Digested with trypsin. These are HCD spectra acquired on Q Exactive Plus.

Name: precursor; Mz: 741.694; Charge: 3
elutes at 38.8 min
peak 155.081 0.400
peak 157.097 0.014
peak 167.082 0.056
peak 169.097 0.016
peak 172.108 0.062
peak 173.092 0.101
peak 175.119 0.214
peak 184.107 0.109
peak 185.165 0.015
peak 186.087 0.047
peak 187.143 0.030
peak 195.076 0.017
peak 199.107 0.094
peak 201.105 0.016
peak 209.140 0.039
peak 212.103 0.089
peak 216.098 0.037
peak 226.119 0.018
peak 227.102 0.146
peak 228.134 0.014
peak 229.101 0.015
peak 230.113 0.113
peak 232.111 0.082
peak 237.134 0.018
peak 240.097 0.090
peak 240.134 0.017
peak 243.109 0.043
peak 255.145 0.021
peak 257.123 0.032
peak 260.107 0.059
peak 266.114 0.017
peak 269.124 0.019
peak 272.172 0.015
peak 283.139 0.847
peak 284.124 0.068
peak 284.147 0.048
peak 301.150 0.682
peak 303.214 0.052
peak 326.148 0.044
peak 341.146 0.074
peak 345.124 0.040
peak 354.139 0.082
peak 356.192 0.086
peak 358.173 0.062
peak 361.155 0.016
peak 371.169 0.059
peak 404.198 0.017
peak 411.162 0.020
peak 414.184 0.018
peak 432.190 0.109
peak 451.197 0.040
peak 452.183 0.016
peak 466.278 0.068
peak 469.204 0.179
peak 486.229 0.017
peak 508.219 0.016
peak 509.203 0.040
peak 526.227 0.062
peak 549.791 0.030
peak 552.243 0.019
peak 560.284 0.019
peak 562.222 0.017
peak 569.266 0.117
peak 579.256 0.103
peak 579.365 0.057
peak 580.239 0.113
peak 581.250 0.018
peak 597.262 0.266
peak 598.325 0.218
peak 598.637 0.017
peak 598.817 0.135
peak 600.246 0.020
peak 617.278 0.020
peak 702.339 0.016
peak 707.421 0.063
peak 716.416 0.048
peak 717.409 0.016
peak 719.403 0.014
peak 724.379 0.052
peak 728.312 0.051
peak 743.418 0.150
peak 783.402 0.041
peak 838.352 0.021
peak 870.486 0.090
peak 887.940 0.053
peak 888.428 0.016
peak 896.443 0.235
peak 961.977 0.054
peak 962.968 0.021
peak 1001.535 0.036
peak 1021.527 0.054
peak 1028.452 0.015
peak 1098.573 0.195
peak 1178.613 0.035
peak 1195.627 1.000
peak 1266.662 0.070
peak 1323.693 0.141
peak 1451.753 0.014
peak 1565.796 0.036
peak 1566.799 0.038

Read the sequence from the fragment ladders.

In neutral form, the 3+ precursor at m/z 741.694 has a mass of 2222.060 Da.

y series | from C-terminus | start H2O + H+ (19.018):
y1 175.119: +156.101 = R
y2 303.214: +128.095 = K
y3 466.278: +163.064 = Y
y4 579.365: +113.087 = L/I
y5 707.421: +128.056 = Q
y6 870.486: +163.065 = Y
y7 1001.535: +131.049 = M
y8 1098.573: +97.038 = P
y9 1195.627: +97.054 = P
y10 1266.662: +71.035 = A
y11 1323.693: +57.031 = G
y12 1451.753: +128.060 = Q
y? 1565.796: +114.043 = perhaps N, or G + G
Gap from the last y ion to MH+: 657.27 = a gap that this step does not resolve

b-ion series, N-terminus onward, starting at 1.007 (a proton):
b2 173.092: +172.085 = maybe A + T; order not shown
b3 301.150: +128.058 = Q
b4 432.190: +131.040 = M
b? 1028.452: +596.262 = a gap that this step does not resolve

From b 432.190, y 1565.796 and the neutral mass: 226.09 = maybe E + P; order not shown

Together the steps give [gap 172.085]QM[gap 226.09][gap 114.043]QGAPPMYQLYKR, with each open stretch written as its mass. Read L as L or I.

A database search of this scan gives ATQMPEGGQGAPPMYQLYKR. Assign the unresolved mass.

172.085 Da is AT, whose residues add up to 172.085.
226.09 Da is PE, whose residues add up to 226.095.
114.043 Da is GG, whose residues add up to 114.043.
Whole peptide: calculated 2222.061 Da, measured 2222.060.

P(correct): 99%
Peak identities: 155.081 [b(2)-H2O] | 169.097 [internal-AP] | 173.092 [b(2)] | 175.119 [y(1)] | 186.087 [internal-GQ] | 199.107 [internal-PE-CO] | 201.105 [internal-MP-CO] | 212.103 [internal-TQ-H2O] | 226.119 [internal-GAP] | 227.102 [internal-PE] | 229.101 [internal-MP] | 230.113 [internal-TQ] | 232.111 [internal-QM-CO] | 243.109 [internal-GGQ] | 257.123 [internal-QGA] | 260.107 [internal-QM] | 283.139 [b(3)-H2O] | 284.124 [b(3)-NH3] | 301.150 [b(3)] | 303.214 [y(2)] | 341.146 [internal-PEGG] | 361.155 [internal-TQM] | 404.198 [a(4)] | 414.184 [b(4)-H2O] | 432.190 [b(4)] | 466.278 [y(3)] | 469.204 [internal-PEGGQ] | 526.227 [internal-PEGGQG] | 549.791 [y(8)^2] | 579.365 [y(4)] | 598.325 [y(9)^2] | 617.278 [internal-PPMYQ] | 707.421 [y(5)] | 783.402 [y(14)^2] | 870.486 [y(6)] | 887.940 [y(16)-NH3^2] | 896.443 [y(16)^2] | 961.977 [y(17)^2] | 1001.535 [y(7)] | 1028.452 [b(11)] | 1098.573 [y(8)] | 1178.613 [y(9)-NH3] | 1195.627 [y(9)] | 1266.662 [y(10)] | 1323.693 [y(11)] | 1451.753 [y(12)] | 1565.796 [y(14)] | 1566.799 [y(14) iso1]